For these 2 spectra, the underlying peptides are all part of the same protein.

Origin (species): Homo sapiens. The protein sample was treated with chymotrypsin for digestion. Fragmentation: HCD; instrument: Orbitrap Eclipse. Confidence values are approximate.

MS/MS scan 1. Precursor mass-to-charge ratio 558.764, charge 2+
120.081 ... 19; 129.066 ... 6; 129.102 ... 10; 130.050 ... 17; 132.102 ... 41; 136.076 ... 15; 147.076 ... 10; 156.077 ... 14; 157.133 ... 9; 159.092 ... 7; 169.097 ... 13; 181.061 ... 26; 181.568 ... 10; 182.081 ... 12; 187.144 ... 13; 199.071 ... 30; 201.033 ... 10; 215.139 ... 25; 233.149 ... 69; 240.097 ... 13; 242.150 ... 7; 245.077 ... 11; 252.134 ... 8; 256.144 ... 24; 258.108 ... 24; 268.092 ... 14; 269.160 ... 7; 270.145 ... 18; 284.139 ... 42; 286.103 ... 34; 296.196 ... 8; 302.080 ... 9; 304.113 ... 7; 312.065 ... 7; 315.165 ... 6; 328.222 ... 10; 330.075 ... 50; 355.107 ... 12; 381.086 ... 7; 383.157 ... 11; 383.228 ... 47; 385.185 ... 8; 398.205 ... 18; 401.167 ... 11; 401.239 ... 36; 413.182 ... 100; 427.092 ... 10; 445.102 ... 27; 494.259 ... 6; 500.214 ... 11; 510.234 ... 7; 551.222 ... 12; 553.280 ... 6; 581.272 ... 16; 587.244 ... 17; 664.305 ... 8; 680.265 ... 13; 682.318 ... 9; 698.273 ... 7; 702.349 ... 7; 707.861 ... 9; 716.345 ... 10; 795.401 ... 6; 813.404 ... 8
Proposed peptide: [Acetyl]-SSSPWEPATL
Conf.: 99%
Fragment annotation: 132.102 (y1+) | 233.149 (y2+) | 401.239 (y4+) | 130.050 (b1+) | 304.113 (b3+) | 401.167 (b4+) | 587.244 (b5+) | 215.139 (y2-H2O+) | 383.228 (y4-H2O+) | 795.401 (y7-H2O+) | 199.071 (b2-H2O+) | 286.103 (b3-H2O+) | 383.157 (b4-H2O+) | 698.273 (b6-H2O+) | 252.134 (internal PAT-H2O) | 270.145 (internal PAT) | 413.182 (internal PWE) | 500.214 (internal SPWE) | 510.234 (internal PWEP) | 581.272 (internal PWEPA) | 682.318 (internal PWEPAT) | 159.092 (immonium W)

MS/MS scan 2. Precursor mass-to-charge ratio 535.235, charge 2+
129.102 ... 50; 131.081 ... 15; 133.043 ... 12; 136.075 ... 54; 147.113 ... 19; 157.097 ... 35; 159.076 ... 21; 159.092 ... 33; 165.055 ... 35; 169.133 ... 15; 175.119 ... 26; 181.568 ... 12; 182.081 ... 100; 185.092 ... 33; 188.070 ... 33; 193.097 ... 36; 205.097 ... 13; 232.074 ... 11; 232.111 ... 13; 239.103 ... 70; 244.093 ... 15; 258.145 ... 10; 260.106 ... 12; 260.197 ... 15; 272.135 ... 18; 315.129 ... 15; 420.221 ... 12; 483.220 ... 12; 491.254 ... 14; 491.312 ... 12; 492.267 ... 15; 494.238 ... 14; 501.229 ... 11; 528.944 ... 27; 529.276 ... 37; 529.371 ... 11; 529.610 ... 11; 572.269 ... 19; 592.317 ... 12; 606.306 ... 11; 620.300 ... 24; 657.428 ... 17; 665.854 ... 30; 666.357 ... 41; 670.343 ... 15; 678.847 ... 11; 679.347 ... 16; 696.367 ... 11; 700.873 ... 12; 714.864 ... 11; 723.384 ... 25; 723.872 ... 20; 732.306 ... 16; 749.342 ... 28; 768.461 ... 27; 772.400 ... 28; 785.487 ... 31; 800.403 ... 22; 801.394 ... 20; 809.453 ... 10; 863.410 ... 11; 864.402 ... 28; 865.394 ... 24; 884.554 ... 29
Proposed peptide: SAVDQAC[Carbamidomethyl]VGY
Conf.: 99%
Fragment annotation: 182.081 (y1+) | 239.103 (y2+) | 159.076 (b2+) | 258.145 (b3+) | 501.229 (b5+) | 572.269 (b6+) | 483.220 (b5-H2O+) | 131.081 (a2+) | 315.129 (internal DQA) | 133.043 (immonium C(cam)) | 136.075 (immonium Y)

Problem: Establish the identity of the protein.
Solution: Sterol carrier protein 2 (SCP2, P22307).

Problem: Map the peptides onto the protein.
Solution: SSSPWEPATL (2-11), SAVDQACVGY (55-64).

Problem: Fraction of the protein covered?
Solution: 4% of the sequence (20 out of 547 residues).